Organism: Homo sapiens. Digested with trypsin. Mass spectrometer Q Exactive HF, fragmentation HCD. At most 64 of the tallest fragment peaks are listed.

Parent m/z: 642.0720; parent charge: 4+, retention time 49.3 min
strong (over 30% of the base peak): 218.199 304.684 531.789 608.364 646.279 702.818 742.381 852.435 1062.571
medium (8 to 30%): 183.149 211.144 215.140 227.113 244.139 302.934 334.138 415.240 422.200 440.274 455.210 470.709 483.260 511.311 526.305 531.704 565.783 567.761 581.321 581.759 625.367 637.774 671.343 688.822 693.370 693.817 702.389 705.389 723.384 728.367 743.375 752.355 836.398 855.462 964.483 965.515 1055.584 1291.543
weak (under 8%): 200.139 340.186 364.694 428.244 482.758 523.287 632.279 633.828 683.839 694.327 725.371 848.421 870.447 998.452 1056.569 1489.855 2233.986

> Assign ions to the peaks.
531.789 = y_9++ | 646.279 = b_12++ | 1062.571 = y_9+ | 608.364 = y_5+ | 702.818 = b_13++ | 852.435 = y_7+ | 304.684 = y_5++ | 183.149 = int PI-CO | 455.210 = int PIED | 723.384 = y_6+ | 752.355 = b_14++ | 965.515 = y_8+ | 581.321 = y_10++ | 211.144 = int PI | 702.389 = y_12++ | 422.200 = b_8++ | 581.759 = b_11++ | 526.305 = b_5+ | 637.774 = b_12-NH3++ | 511.311 = y_4+ | 227.113 = b_2-NH3+ | 693.370 = y_12-H2O++ | 483.260 = y_8++ | 470.709 = b_9-H2O++ | 693.817 = b_13-H2O++ | 728.367 = b_7+ | 1291.543 = b_12+ | 244.139 = b_2+ | 440.274 = y_3+ | 334.138 = int GFE | 705.389 = y_6-H2O+ | 200.139 = int AK | 340.186 = int PIE | 848.421 = b_16-H2O++ | 364.694 = b_7++

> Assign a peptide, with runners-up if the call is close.
SRGPKSDDDGFEIVPIEDPAKHR
Confidence in the match: 0.99